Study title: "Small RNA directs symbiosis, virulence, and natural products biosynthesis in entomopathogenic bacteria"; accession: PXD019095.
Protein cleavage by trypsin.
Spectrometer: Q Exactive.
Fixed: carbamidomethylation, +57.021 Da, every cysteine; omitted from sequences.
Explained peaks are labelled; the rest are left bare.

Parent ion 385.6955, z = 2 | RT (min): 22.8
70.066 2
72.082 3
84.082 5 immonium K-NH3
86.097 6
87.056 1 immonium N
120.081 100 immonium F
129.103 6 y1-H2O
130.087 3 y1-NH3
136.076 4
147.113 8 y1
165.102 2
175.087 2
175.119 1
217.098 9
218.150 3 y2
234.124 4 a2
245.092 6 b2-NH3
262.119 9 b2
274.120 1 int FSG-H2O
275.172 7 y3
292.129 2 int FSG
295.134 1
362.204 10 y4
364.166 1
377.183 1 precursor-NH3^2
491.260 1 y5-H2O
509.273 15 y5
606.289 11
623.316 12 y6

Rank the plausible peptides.
FNFSGAK
Chance of being right: 99%

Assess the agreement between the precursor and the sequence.
+0.7 ppm, based on a calculated m/z of 385.6952.

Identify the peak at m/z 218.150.
The ion at m/z 218.150 is y2, corresponding to the last 2 residues (AK), charge 1+.

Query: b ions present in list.
b2.